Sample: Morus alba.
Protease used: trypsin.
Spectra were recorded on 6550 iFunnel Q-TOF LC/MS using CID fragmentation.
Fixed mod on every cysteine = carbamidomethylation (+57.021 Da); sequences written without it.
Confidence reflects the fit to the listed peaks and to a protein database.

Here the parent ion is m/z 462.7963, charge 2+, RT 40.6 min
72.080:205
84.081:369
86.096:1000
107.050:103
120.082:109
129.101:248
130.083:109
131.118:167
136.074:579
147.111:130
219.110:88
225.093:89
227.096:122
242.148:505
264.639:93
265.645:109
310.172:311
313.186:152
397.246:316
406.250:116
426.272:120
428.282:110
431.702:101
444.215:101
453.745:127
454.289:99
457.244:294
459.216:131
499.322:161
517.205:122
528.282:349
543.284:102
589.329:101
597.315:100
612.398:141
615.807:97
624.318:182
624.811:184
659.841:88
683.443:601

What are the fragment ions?
ion	m/z
immonium K-17	84.08
immonium L/I	86.10
y1-18	129.10
y1-17	130.08
y1	147.11
b2	242.15
b3	313.19
y8^2	406.25
b4	426.27
y4	428.28
prec-17^2	454.29
y5	499.32
y6	612.40
y7	683.44

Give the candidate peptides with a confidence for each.
IQALAPIAK [99%]

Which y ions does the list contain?
y1, y4, y5, y6, y7 and y8.